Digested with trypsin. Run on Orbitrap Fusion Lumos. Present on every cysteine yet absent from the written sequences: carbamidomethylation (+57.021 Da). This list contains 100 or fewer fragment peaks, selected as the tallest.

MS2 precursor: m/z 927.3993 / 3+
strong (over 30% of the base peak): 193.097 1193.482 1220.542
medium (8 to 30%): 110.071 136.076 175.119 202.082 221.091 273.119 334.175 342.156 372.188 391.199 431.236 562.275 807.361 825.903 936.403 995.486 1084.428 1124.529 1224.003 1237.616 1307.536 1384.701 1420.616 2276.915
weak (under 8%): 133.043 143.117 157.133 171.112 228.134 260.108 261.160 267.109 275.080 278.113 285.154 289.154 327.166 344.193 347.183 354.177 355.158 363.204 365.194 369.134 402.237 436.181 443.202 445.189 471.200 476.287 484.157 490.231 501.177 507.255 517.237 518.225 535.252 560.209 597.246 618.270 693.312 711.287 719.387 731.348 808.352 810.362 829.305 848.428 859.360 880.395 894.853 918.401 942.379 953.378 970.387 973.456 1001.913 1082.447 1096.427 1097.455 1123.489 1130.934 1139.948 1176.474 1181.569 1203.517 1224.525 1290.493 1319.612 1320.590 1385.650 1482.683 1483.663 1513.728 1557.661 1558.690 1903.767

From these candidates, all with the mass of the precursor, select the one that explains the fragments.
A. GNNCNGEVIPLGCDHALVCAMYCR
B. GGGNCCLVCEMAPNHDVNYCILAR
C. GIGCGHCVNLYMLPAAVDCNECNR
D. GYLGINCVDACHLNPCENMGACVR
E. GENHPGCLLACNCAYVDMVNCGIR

Choice D, GYLGINCVDACHLNPCENMGACVR. The matched b and y ions number 1 for A, 3 for B, 4 for C, 19 for D and 3 for E.

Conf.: 0.99
Matched peaks: 175.119: y1, 562.275: y5, 693.312: y6, 807.361: y7, 936.403: y8, 1096.427: y9, 1193.482: y10, 597.246: y10++, 1307.536: y11, 1420.616: y12, 1557.661: y13, 859.360: y14++, 1903.767: y16, 1001.913: y17++, 2276.915: y19, 1224.003: y21++, 221.091: b2, 334.175: b3, 391.199: b4, 918.401: y8-H2O, 1176.474: y10-NH3, 1290.493: y11-NH3, 193.097: a2, 363.204: a4, 260.108: int. MGA, 285.154: int. GIN, 365.194: int. HLN, 369.134: int. ACH, 484.157: int. DACH, 501.177: int. NPCE, 110.071: imm H, 133.043: imm C(cam), 136.076: imm Y